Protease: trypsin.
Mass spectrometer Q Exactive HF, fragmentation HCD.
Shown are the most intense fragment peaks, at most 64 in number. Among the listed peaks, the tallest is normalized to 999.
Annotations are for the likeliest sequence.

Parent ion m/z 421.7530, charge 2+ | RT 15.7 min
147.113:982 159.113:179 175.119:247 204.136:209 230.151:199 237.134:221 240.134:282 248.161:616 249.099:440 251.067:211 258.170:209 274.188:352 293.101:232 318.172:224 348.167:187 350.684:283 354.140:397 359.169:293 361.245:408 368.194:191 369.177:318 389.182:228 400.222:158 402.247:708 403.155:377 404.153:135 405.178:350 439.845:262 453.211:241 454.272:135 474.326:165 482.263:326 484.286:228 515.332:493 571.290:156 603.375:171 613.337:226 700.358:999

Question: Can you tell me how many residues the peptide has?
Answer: It has 7 residues.

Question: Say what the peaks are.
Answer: 147.113 y(1), 230.151 y(2)-H2O, 240.134 b(2), 248.161 y(2), 361.245 y(3), 369.177 b(3), 474.326 y(4), 482.263 b(4), 603.375 y(5)

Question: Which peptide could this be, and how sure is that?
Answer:
- [-17.0265]-QKEILTK [99%]

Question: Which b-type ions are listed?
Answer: b2, b3 and b4.

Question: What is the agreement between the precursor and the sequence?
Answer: Theoretical m/z = 421.7527, thus error = +0.6 ppm.

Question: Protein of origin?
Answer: Apolipoprotein C-I (Apoc1, P34928), residues 61 to 67.